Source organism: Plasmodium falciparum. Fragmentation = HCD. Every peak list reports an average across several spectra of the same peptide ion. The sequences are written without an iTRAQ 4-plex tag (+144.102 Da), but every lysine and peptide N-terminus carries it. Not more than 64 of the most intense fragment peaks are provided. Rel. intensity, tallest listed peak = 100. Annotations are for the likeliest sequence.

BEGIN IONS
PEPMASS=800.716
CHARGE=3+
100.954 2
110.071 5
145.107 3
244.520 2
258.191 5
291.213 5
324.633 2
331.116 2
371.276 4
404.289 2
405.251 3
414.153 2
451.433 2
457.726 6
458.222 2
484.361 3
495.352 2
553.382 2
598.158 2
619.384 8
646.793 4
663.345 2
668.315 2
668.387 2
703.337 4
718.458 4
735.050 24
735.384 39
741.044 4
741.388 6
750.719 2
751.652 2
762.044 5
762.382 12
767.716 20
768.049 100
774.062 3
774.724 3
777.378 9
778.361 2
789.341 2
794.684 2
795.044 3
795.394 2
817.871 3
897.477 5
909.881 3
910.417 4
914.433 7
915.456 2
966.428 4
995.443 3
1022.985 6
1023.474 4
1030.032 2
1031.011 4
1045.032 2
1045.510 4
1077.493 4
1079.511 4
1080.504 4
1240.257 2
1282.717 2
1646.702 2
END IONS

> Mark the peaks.
291.213 is y1; 405.251 is y2; 663.345 is y4; 777.378 is y5; 914.433 is y6; 457.726 is y6^2; 1077.493 is y7; 646.793 is y9^2; 703.337 is y10^2; 817.871 is y12^2; 258.191 is b1; 371.276 is b2; 484.361 is b3; 995.443 is b7; 909.881 is y14-H3PO4^2; 966.428 is y15-H3PO4^2; 1022.985 is y16-H3PO4^2; 553.382 is b4-H3PO4; 668.387 is b5-H3PO4; 897.477 is b7-H3PO4; 768.049 is precursor-H3PO4^3; 795.044 is precursor-NH3^3; 110.071 is Imm-H; 145.107 is whole tag; 458.222 is y6^2 13C; 1023.474 is y16-H3PO4^2 13C

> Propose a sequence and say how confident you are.
LILS[Phospho]DNDLSQYHNEENK
Confidence: confident

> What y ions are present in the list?
y1, y2, y4, y5, y6, y7, y9, y10 and y12.

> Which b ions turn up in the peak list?
b1, b2, b3 and b7.